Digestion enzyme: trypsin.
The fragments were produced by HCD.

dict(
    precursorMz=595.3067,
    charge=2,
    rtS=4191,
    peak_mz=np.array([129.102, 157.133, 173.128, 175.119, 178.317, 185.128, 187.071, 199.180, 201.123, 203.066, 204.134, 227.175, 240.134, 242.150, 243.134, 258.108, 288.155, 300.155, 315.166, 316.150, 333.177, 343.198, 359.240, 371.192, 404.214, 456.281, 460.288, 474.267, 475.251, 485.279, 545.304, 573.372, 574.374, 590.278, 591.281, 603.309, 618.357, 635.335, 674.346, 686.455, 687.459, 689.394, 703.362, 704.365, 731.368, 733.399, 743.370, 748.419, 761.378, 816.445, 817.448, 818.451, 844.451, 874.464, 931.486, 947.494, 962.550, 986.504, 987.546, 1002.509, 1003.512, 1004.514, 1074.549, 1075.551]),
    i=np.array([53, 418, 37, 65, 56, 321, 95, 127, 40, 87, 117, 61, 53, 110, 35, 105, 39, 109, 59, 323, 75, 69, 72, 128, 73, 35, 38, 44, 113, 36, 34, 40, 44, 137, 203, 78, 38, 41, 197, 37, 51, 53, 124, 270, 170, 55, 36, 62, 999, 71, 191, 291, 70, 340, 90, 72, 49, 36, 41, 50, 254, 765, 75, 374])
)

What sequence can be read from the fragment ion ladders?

The uncharged mass of the precursor at m/z 595.3067 (2+) is 1188.599 Da.

From a start of water plus a proton (19.018), the y ions read from the C-terminal end:
y1 175.119: +156.101 = R
y3 359.240: +184.121 = a gap that may be A + L/I (this step gives no order)
y4 474.267: +115.027 = D
y5 603.309: +129.042 = E
y6 674.346: +71.037 = A
y7 761.378: +87.032 = S
y8 874.464: +113.086 = L/I
y9 987.546: +113.082 = L/I
Remainder from the last y ion to MH+: 202.06 = a gap that may be A + M, or D + S (this step gives no order)

b series, read from the N-terminus, starting from a proton (1.007):
b2 203.066: +202.059 = a gap that may be A + M, or D + S (this step gives no order)
b3 316.150: +113.084 = L/I

Together the steps give <202.059>LLSAED<184.121>R, with each open stretch written as its mass. L is written for L/I.

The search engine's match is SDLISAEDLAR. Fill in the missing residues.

202.059: SD, 202.059 by calculation
184.121: LA, 184.121 by calculation
Calculated mass 1188.599 Da; observed 1188.599 Da.

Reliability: almost certain, 99%
Labelled peaks: 175.119 is y1; 359.240 is y3; 474.267 is y4; 603.309 is y5; 674.346 is y6; 761.378 is y7; 874.464 is y8; 987.546 is y9; 203.066 is b2; 316.150 is b3; 743.370 is y7-H2O; 288.155 is a3; 300.155 is int DLA
Another precursor seems to contribute: LAGELLDAAEGK [z=2] - 185.128 is b2; 204.134 is y2; 242.150 is b3; 333.177 is y3; 371.192 is b4; 404.214 is y4; 475.251 is y5; 590.278 is y6; 703.362 is y7; 816.445 is y8; 1002.509 is y10